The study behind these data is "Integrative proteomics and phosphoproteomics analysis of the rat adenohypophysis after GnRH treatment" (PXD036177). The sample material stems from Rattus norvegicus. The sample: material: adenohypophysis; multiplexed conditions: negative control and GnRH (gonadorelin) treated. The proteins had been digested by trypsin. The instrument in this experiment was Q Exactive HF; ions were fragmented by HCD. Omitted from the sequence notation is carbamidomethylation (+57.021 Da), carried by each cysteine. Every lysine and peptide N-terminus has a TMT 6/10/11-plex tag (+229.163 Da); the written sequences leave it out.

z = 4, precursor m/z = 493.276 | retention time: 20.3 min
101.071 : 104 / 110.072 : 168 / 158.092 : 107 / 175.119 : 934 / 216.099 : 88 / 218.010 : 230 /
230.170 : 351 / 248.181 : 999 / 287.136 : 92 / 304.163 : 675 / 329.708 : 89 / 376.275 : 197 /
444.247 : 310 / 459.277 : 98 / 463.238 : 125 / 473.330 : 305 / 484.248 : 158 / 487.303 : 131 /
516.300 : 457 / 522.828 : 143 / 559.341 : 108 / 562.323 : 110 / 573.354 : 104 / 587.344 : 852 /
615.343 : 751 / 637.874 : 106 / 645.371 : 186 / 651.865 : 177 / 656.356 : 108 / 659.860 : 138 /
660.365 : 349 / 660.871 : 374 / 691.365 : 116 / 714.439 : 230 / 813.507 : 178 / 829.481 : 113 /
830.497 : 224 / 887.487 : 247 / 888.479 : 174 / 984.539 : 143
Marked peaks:
| m/z | ion |
|---|---|
| 175.119 | y1 |
| 562.323 | y4 |
| 691.365 | y5 |
| 887.487 | y7 |
| 444.247 | y7++ |
| 984.539 | y8 |
| 459.277 | b3 |
| 516.300 | b4 |
| 158.092 | y1-NH3 |
| 656.356 | b6-H2O |
| 216.099 | internal GAS |
| 287.136 | internal ASQ |
| 101.071 | Imm-Q |
| 110.072 | Imm-H |
| 230.170 | cleaved tag |
Possible peptides:
* GATGASQALPPVEHHIR (0.99)
Modified residues: only the fixed ones; Backbone bonds with an ion: 7 of 16; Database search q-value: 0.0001; Precursor neutral mass: 1969.075 Da; Order taken from the database: G1-T3, A5-L9, P11-V12, H14-I16